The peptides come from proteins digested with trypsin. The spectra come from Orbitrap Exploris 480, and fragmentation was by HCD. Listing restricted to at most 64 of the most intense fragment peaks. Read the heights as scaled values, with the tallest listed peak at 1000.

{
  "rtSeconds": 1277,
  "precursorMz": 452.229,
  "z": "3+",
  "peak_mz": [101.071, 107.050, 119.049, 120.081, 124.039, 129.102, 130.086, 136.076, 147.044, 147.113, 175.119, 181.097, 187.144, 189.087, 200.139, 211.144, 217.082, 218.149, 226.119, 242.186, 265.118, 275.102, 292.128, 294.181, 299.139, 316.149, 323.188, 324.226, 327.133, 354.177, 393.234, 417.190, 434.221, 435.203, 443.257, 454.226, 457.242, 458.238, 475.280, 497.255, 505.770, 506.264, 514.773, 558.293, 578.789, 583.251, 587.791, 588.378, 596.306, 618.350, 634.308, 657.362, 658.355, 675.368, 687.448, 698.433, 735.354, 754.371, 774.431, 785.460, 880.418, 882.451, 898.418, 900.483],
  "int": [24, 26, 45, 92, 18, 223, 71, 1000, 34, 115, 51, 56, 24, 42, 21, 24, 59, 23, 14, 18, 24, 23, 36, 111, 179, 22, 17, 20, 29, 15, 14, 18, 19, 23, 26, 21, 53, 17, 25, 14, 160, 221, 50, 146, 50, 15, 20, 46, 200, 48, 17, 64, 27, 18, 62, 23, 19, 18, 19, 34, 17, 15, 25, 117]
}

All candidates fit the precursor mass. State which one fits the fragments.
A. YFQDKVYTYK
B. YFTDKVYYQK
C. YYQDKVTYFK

C: YYQDKVTYFK. Series b and y, matched ions: 2 for A, 3 for B and 12 for C.

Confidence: near certain
Fragment assignments: imm(Y) = 136.08, y1-H2O = 129.10, y8-NH3++ = 506.26, y9++ = 596.31, a2 = 299.14, y8-H2O++ = 505.77, y4 = 558.29, y7 = 900.48, y1 = 147.11, y2 = 294.18, imm(F) = 120.08, y1-NH3 = 130.09, y5 = 657.36, y3 = 457.24, y8++ = 514.77, internal YQ = 292.13, y6 = 785.46, b2 = 327.13, b7 = 898.42, imm(Q) = 101.07, internal TY = 265.12, y9-NH3++ = 587.79, b7-H2O = 880.42, y6++ = 393.23